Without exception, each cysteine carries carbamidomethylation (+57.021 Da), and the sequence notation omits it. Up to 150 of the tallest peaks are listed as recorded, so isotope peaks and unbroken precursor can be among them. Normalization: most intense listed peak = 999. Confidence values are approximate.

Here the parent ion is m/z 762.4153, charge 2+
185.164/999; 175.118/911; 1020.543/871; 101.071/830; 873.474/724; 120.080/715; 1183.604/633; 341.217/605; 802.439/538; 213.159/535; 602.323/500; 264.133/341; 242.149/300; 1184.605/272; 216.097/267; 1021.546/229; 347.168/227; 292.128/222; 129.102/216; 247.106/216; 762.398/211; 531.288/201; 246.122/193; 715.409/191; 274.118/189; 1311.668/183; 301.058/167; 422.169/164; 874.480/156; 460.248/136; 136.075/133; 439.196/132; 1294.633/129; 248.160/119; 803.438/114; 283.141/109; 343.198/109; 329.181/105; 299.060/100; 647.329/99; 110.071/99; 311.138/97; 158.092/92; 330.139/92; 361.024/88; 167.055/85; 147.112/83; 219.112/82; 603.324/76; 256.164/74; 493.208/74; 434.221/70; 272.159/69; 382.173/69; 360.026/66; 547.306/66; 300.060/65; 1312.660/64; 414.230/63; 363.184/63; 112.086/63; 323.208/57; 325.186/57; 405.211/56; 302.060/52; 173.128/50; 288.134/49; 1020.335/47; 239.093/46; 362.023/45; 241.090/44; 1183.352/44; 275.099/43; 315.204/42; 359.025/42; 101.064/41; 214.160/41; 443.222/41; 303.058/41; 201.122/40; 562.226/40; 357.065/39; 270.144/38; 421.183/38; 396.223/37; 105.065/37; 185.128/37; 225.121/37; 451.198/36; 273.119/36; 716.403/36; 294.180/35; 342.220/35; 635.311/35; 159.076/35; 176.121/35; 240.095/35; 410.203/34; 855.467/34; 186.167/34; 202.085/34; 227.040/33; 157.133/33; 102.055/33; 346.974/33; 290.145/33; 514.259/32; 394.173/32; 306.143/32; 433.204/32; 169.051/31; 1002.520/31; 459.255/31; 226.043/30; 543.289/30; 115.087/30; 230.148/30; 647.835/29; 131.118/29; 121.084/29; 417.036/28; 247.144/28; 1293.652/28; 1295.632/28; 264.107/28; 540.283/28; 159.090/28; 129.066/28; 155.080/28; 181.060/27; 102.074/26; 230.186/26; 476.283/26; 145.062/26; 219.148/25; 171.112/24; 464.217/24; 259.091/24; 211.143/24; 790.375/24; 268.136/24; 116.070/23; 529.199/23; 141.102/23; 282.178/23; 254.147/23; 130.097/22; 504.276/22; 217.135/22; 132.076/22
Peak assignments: a_2 at 185.164, y_1 at 175.118, y_10 at 1020.543, immonium Q at 101.071, y_9 at 873.474, immonium F at 120.080, y_11 at 1183.604, b_3 at 341.217, y_8 at 802.439, b_2 at 213.159, y_6 at 602.323, int(QY-CO) at 264.133, int(IQ) at 242.149, y_11 isotope at 1184.605, y_10 isotope at 1021.546, y_3 at 347.168, int(QY) at 292.128, y_5 at 531.288, y_7 at 715.409, y_12 at 1311.668, y_9 isotope at 874.480, y_4 at 460.248, immonium Y at 136.075, int(QYF) at 439.196, y_12-NH3 at 1294.633, y_8 isotope at 803.438, int(YF-CO) at 283.141, int(ASIA) at 343.198, y_12-H2O 2+ at 647.329, int(YF) at 311.138, y_1-NH3 at 158.092, y_3-NH3 at 330.139, int(FA) at 219.112, y_6 isotope at 603.324, int(IAA) at 256.164, int(ASI) at 272.159, int(YFA) at 382.173, immonium R-NH3 at 112.086, b_3-H2O at 323.208, int(IQY) at 405.211, int(SI-CO) at 173.128, int(FAS-H2O) at 288.134, b_2 isotope at 214.160, y_4-NH3 at 443.222, int(SI) at 201.122, int(IA) at 185.128, y_2-NH3 at 273.119, b_3 isotope at 342.220, int(AS) at 159.076, y_1 isotope at 176.121, y_9-H2O at 855.467, a_2 isotope at 186.167, int(IA-CO) at 157.133, y_2 at 290.145, y_5-NH3 at 514.259, int(FAS) at 306.143, y_12-H2O 2+ isotope at 647.835, immonium F isotope at 121.084, y_12-H2O at 1293.652, y_12-NH3 isotope at 1295.632, immonium Q isotope at 102.074, a_4 at 476.283, int(IG) at 171.112, int(ASI-H2O) at 254.147, b_4 at 504.276
Peptide: VIQYFASIAAIGDR
Estimated confidence: confident
Formula: C70H110N18O20 | Monoisotopic mass: 1522.8144 Da | Precursor mass error: +1.1 ppm | Share of listed intensity explained: 72% | Bond coverage: 12 of 13 | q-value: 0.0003 | Protein match: Myosin-6 (Myh6, Q02566) | Location: 191-204 | Observed mass: 1522.816 Da

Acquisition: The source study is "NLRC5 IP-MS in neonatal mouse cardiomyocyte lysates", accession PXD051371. Derived from Mus musculus. Lysates immunoprecipitated with anti-NLRC5 or rabbit IgG on protein A/G magnetic beads, SDS-PAGE, digestion; nanoLC C18 60 min gradient on Easy nLC 1200, data-dependent acquisition on Q Exactive HF. The digest was prepared with trypsin. Spectra were acquired by HCD fragmentation; the instrument was Q Exactive HF.